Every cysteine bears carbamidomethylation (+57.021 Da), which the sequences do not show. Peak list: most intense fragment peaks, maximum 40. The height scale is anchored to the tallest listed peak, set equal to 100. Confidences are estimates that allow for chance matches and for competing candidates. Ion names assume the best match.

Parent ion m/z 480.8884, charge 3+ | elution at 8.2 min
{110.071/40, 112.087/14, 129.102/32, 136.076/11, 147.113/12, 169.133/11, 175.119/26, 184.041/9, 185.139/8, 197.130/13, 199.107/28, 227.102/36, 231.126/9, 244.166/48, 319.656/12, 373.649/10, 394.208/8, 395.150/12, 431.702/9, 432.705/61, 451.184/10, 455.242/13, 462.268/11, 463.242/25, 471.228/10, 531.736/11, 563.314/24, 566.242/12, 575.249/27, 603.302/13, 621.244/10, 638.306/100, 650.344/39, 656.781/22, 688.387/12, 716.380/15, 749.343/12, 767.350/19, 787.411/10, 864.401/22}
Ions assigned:
y1+ +R: 175.12
y4+ +SLS: 462.27
y5+ +T: 563.31
y6+ +S: 650.34
y7+ +H: 787.41
y7++: 394.21
y9++ +CD: 531.74
y10++ +S: 575.25
y11++ +Y: 656.78
y10-H2O++: 566.24
immonium H: 110.07
immonium R-NH3: 112.09
immonium Y: 136.08
Rank 1: KYSCDHSTSLSR, probability 99%
PTMs: only the fixed ones
Theoretical neutral mass: 1439.6463 Da
Share of listed intensity explained: 31%
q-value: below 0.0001
Protein: Microtubule actin crosslinking factor 1 (MACF1, A0AAA9T0L5)
Protein positions: 844-855
Organism: Bos taurus
Neutral mass: 1439.643 Da
Order taken from the database: C4-D5, S9-S11

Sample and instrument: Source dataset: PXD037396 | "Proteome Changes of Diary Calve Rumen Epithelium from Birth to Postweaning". The sample originates from Bos taurus. Recorded for this sample: strain: Holstein; material: rumen epithelium. Protease: trypsin. The measurements used Q Exactive HF as the mass spectrometer and HCD for fragmentation.